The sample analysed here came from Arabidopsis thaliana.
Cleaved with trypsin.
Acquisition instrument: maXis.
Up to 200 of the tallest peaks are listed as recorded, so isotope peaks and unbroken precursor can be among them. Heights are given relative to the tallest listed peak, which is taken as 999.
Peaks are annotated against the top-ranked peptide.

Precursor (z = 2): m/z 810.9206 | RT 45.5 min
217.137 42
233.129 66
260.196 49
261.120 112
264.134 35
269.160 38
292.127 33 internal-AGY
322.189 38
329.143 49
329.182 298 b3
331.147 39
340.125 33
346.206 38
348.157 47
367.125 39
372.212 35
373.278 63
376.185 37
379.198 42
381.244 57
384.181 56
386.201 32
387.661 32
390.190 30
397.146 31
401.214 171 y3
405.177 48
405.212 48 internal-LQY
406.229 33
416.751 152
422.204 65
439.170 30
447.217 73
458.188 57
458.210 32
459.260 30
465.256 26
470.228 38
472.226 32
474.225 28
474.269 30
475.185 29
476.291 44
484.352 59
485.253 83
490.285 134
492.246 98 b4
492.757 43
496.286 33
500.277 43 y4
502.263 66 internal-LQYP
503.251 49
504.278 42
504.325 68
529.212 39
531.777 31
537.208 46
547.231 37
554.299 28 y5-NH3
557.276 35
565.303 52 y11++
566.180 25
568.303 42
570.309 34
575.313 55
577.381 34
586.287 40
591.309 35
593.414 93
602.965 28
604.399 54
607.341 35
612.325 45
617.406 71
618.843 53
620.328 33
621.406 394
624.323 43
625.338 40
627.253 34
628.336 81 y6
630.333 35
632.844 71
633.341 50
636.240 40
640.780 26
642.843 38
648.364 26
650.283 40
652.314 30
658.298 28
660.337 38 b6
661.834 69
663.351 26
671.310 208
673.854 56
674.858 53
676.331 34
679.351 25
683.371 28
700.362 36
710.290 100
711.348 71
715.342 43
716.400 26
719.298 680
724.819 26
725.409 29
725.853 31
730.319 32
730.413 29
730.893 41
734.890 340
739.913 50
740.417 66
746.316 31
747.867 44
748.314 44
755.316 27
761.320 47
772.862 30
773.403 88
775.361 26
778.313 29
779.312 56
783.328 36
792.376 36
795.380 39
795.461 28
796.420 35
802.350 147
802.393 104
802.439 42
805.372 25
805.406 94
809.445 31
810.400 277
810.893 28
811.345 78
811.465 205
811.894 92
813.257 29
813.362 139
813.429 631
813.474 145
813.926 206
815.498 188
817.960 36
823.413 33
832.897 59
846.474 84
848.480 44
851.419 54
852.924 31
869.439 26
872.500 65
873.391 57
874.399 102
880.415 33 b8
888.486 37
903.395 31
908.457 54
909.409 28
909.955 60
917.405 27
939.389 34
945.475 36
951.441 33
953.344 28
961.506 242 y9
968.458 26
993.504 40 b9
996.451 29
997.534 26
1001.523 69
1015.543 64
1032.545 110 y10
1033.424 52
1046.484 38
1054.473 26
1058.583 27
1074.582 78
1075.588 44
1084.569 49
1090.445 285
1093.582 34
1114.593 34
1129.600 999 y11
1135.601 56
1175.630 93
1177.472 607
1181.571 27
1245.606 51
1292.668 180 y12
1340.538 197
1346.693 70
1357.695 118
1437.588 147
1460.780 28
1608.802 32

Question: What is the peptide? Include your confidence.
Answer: SLQYPAGYLGAVPER
Assignment confidence: near certain

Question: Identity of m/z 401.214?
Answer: m/z 401.214 is identified as y3, representing the last 3 residues (PER), charge 1+.

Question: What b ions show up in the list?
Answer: b3, b4, b6, b8 and b9.

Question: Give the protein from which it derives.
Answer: Threonine dehydratase biosynthetic, chloroplastic (OMR1, Q9ZSS6), residues 66 to 80; the same sequence is also encoded elsewhere (other genes: 1).